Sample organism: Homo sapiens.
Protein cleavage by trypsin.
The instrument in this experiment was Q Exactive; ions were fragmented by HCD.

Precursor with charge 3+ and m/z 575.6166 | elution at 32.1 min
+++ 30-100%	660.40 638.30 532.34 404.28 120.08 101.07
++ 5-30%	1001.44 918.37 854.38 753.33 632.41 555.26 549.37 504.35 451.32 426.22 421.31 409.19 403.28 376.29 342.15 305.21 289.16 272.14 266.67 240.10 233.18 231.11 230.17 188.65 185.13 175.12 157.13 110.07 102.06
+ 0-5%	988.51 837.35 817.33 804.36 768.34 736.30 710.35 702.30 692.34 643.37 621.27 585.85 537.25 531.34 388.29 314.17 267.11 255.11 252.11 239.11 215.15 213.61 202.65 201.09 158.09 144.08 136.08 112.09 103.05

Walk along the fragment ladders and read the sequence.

The precursor's neutral mass is 1723.828 Da, given m/z 575.6166 and charge 3+.

y series, read from the C-terminus, beginning at water plus a proton (19.018):
y1 175.12: +156.10 = R
y2 289.16: +114.04 = N
y3 426.22: +137.06 = H
y4 555.26: +129.04 = E
y5 702.30: +147.04 = M(+15.99)
y6 817.33: +115.03 = D
y7 918.37: +101.04 = T
Intact peptide (MH+) less the final y ion: 806.47 = unidentified residues

In the b series, reading runs from the N-terminus and begins at a proton (1.007):
b1 404.28: +403.27 = V with the terminal +304.21
b2 532.34: +128.06 = Q
b3 660.40: +128.06 = Q

Joining the ladders at b 660.40 and y 918.37: 147.07 = F

(+304.21)-VQQFTDM(+15.99)EHNR matches; calculated mass 1723.827 Da.

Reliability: 0.99
Labelled peaks: 404.28 b1 | 120.08 Imm-F | 532.34 b2 | 101.07 Imm-Q | 660.40 b3 | 638.30 y5-64 | 110.07 Imm-H | 376.29 a1 | 854.38 y7-64 | 426.22 y3 | 305.21 intact tag | 753.33 y6-64 | 175.12 y1 | 289.16 y2 | 555.26 y4 | 1001.44 y8-64 | 632.41 a3 | 272.14 y2-17 | 409.19 y3-17 | 102.06 Imm-E | 504.35 a2 | 918.37 y7 | 112.09 Imm-R-17 | 213.61 y3^2 | 702.30 y5 | 537.25 y4-18 | 817.33 y6 | 643.37 b3-17 | 252.11 int. HN | 239.11 int. EH-28 | 158.09 y1-17 | 267.11 int. EH